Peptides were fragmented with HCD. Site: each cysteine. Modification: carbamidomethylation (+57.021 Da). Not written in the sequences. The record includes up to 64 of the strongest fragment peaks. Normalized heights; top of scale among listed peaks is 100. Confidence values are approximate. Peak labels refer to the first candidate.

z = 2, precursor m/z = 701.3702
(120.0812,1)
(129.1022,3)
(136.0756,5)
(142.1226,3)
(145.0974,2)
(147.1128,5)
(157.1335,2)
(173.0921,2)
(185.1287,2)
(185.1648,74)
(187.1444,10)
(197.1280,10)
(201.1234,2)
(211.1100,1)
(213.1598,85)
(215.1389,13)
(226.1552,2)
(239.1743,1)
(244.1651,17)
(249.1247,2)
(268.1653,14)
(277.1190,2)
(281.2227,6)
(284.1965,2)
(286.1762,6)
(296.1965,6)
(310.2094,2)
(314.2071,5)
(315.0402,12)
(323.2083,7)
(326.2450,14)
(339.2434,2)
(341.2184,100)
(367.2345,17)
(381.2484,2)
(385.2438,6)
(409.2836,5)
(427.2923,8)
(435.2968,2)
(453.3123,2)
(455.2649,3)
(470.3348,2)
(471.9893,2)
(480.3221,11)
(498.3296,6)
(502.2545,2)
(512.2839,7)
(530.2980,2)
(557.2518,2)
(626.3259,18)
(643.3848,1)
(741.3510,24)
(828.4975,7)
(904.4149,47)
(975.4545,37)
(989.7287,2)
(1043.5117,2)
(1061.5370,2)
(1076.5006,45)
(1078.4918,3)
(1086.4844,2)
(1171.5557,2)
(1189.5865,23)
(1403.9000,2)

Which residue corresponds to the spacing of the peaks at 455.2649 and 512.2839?
Here the gap is 57.0190, a match for glycine (G) with its residue mass of 57.0215.

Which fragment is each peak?
147.1128 = y1 +K; 244.1651 = y2 +P; 341.2184 = y3 +P; 455.2649 = y4 +N; 512.2839 = y5 +G; 626.3259 = y6 +N; 741.3510 = y7 +D; 904.4149 = y8 +Y; 975.4545 = y9 +A; 1076.5006 = y10 +T; 1189.5865 = y11 +L; 213.1598 = b2 +LV; 326.2450 = b3 +L; 427.2923 = b4 +T; 498.3296 = b5 +A; 1061.5370 = b10; 129.1022 = y1-H2O; 226.1552 = y2-H2O; 323.2083 = y3-H2O; 409.2836 = b4-H2O; 480.3221 = b5-H2O; 643.3848 = b6-H2O; 1043.5117 = b10-H2O; 185.1648 = a2; 470.3348 = a5; 145.0974 = int. TA-CO; 173.0921 = int. TA; 187.1444 = int. LT-CO; 197.1280 = int. LT-H2O; 215.1389 = int. LT; 268.1653 = int. LTA-H2O; 286.1762 = int. LTA; 296.1965 = int. VLT-H2O; 314.2071 = int. VLT; 385.2438 = int. VLTA; 136.0756 = immonium Y

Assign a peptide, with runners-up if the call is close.
LVLTAYDNGNPPK, 0.99

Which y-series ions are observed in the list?
y1, y2, y3, y4, y5, y6, y7, y8, y9, y10 and y11.

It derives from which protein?
Protocadherin-12 (PCDH12, Q9NPG4), residues 212 to 224.

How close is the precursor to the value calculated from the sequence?
The expected m/z is 701.3723, making the error -2.9 ppm.